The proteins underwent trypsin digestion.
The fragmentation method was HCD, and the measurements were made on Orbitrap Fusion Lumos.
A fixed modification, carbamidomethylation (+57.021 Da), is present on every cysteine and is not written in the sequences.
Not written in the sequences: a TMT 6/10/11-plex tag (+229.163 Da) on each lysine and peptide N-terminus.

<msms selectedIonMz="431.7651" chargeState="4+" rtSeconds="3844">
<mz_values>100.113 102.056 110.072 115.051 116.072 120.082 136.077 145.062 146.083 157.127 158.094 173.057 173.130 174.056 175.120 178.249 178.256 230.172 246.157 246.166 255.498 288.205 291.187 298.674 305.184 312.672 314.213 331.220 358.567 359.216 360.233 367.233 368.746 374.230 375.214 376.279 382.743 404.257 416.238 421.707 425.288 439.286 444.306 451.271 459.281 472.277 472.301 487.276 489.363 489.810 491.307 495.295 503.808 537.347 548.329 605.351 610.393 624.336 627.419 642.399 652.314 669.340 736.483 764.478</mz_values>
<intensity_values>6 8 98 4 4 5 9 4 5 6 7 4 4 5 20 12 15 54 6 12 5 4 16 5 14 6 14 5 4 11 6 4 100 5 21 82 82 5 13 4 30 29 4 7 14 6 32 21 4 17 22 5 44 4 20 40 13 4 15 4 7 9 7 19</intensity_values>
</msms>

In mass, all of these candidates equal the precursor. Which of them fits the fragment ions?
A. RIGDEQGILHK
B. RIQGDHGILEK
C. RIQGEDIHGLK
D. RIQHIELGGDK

Option D: RIQHIELGGDK. Looking at matched b and y ions, we get 1 for A, 3 for B, 4 for C and 12 for D.

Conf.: 0.99
Annotation:
m/z 102.06: E immonium
m/z 110.07: H immonium
m/z 115.05: int GG
m/z 145.06: int GD-CO
m/z 173.06: int GD
m/z 230.17: intact tag
m/z 246.16: y2²⁺
m/z 255.50: b4³⁺
m/z 314.21: b3²⁺
m/z 374.23: b4-NH3²⁺
m/z 376.28: y1
m/z 382.74: b4²⁺
m/z 439.29: b5²⁺
m/z 472.28: y7-NH3²⁺
m/z 491.31: y2
m/z 495.30: b6-NH3²⁺
m/z 503.81: b6²⁺
m/z 548.33: y3
m/z 605.35: y4
m/z 610.39: b3-NH3
m/z 627.42: b3
m/z 736.48: a4
m/z 764.48: b4